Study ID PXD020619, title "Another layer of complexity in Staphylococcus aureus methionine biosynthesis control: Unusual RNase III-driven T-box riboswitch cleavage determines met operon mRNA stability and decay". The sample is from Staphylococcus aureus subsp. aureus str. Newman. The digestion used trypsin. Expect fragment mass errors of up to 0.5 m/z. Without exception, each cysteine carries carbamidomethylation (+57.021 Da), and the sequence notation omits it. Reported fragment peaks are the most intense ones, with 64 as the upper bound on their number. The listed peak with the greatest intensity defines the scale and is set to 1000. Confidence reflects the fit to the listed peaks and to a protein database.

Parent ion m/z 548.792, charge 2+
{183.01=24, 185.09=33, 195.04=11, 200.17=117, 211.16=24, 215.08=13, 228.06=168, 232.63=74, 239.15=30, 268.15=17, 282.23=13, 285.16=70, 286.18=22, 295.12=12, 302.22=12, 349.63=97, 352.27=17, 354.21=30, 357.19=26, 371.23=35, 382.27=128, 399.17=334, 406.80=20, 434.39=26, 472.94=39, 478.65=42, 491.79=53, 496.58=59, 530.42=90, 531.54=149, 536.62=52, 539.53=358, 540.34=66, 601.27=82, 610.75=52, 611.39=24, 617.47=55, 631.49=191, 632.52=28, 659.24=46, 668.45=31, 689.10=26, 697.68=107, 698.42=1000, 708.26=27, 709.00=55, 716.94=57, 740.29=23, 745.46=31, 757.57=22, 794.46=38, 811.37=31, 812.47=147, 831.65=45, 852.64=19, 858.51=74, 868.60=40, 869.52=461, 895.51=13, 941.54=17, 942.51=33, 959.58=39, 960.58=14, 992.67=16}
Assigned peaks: 185.09 y1, 286.18 y2, 357.19 y3, 601.27 y5, 698.42 y6, 349.63 y6 2+, 812.47 y7, 869.52 y8, 491.79 y9 2+, 228.06 b2, 285.16 b3, 399.17 b4, 740.29 b7, 811.37 b8, 211.16 b2-NH3, 382.27 b4-NH3, 200.17 a2, 371.23 a4, 539.53 precursor-H2O 2+
Best candidate: NLGNPPFATR[Label:13C(6)15N(4)], probability 99%
Calculated monoisotopic mass: 1095.5701 Da | Matched intensity: 63% | Cleavages seen: 8 of 9 | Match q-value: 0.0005 | Protein match: Uncharacterized protein (NWMN_0530, A0A0H3KEM8) | Order not fixed by the main ion series: P6-F7